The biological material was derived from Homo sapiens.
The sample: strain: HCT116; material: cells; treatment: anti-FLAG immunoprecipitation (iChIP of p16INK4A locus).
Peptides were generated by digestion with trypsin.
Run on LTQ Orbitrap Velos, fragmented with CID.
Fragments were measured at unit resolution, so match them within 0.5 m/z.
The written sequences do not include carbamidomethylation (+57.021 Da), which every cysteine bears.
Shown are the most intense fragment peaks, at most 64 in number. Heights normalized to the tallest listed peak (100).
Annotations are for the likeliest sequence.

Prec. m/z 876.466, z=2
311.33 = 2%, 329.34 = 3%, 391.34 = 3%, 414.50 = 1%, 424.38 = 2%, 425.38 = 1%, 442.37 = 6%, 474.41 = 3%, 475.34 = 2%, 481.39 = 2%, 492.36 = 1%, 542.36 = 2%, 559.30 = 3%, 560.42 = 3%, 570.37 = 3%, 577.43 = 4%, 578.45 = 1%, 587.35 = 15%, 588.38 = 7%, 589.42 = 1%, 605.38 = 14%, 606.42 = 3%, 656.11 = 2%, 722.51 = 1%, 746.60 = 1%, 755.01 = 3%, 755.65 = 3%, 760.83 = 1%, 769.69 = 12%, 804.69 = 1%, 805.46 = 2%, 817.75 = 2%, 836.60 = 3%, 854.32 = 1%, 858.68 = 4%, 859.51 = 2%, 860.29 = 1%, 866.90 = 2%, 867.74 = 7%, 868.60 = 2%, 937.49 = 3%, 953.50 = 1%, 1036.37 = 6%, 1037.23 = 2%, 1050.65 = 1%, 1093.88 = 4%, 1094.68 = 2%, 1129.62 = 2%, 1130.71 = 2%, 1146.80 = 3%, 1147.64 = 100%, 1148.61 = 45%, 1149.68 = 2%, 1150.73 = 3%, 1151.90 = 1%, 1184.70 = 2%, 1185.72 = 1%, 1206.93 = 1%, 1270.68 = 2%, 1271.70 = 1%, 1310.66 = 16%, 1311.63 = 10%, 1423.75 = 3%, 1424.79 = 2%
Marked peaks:
ion	m/z
b3	329.34
b4-H2O	424.38
b4	442.37
y5	559.30
a5	577.43
b5-H2O	587.35
b5	605.38
b5 M+1	606.42
y11++	656.11
y13++	769.69
y7	836.60
prec-H2O++	867.74
y8	937.49
y10-H2O	1129.62
y10	1147.64
y10 M+1	1148.61
y11	1310.66
y11 M+1	1311.63
Assignment: TINLYPLTNYTFGTK(+6.02)
Probability: 0.99
Competing matches: none
Chemical formula: C76[13C]6H124N18O24
Calculated mass: 1750.9237 Da
Bond coverage: 7 of 14
Species: Homo sapiens
Precursor neutral mass: 1750.917 Da